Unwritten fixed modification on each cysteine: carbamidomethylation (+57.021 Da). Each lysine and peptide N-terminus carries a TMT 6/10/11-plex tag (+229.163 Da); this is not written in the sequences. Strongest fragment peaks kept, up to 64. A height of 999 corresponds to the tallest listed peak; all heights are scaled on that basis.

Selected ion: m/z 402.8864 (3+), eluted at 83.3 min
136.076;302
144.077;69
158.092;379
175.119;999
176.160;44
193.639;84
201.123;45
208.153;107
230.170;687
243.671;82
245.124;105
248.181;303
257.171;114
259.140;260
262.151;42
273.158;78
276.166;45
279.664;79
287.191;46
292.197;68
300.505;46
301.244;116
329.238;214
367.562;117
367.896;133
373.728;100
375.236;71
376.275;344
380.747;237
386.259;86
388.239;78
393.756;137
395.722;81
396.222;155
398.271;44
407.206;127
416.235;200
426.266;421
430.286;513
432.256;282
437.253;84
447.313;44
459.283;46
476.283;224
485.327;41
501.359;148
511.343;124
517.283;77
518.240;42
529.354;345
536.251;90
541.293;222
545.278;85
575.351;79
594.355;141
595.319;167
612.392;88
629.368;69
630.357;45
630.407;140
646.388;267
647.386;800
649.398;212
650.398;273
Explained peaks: 175.119 [y1] | 407.206 [y3] | 536.251 [y4] | 287.191 [b1] | 279.664 [b3^2] | 158.092 [y1-NH3] | 518.240 [y4-H2O] | 426.266 [b2-NH3] | 541.293 [b3-NH3] | 230.170 [intact tag]
Proposed peptide: GRDLETMR
Confidence: good
Elemental formula: C46[13C]4H88N15[15N]O16S | Precursor error: -1.3 ppm | Bond coverage: 5 of 7 | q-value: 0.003 | Protein match: Importin subunit alpha-3 (KPNA4, O00629) | Position in protein: 19-26 | Species: Homo sapiens | Measured neutral mass: 1205.637 Da

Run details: Taxonomy: Homo sapiens. Recorded for this sample: material: lung tissue; clinical group: never-smoker lung adenocarcinoma without EGFR or ALK alteration; extract: tryptic peptides, high-pH reversed-phase fraction, global proteome; fraction: 21. The sample was digested using trypsin. The mass spectrometer used was Q Exactive, with HCD as the fragmentation method.